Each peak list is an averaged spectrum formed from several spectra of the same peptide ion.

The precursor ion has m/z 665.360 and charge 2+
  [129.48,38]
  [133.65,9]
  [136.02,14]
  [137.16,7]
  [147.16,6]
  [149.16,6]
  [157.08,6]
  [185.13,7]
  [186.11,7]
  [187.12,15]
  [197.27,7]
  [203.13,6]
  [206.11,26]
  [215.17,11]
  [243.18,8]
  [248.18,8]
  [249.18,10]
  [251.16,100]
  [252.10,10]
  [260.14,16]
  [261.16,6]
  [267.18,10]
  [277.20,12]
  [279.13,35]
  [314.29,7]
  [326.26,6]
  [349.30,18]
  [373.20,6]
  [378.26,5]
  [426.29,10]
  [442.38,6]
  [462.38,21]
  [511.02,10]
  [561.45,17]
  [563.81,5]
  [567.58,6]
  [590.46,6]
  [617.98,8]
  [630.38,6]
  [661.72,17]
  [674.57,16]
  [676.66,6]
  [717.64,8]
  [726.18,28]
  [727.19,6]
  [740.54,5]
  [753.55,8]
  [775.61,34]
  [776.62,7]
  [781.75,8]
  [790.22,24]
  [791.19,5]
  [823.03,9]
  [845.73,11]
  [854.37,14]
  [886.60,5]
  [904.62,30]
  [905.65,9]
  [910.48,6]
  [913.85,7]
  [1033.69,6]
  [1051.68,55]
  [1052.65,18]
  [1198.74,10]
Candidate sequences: {"MFFETLVLTTK": 0.99}
PTMs: none | Elemental formula: C63H100N12O17S | Matched intensity: 47% | Residues the ladder does not order: none
Identified fragments: y1 147.16, y2 248.18, a2 251.16, b2 279.13, y3 349.30, b3 426.29, y4 462.38, y5 561.45, y6 674.57, y7 775.61, y7 iso1 776.62, y8-H2O 886.60, y8 904.62, y8 iso1 905.65, y9-H2O 1033.69, y9 1051.68, y9 iso1 1052.65, y10 1198.74

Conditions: Sample source (organism): Zea mays. Fragment ions were generated by HCD. MS2 resolution: low (0.5 m/z tolerance).